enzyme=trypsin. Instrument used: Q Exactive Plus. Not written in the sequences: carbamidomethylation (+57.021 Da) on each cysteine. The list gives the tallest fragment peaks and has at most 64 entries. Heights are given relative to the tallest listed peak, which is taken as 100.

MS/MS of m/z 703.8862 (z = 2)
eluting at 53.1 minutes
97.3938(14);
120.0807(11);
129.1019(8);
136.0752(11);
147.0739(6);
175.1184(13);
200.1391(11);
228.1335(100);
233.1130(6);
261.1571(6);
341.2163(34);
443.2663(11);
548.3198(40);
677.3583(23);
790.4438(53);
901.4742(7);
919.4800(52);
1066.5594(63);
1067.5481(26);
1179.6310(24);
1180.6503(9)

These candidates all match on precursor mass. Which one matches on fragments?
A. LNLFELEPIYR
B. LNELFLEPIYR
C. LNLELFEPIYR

LNLFELEPIYR, option A. Matched b and y ions by option: 9 for A, 6 for B and 7 for C.

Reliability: firm
Peaks accounted for: {"y1": 175.1184, "y4": 548.3198, "y5": 677.3583, "y6": 790.4438, "y7": 919.4800, "y8": 1066.5594, "y9": 1179.6310, "b2": 228.1335, "b3": 341.2163, "y7-H2O": 901.4742, "a2": 200.1391, "int LF": 261.1571, "immonium F": 120.0807, "immonium Y": 136.0752}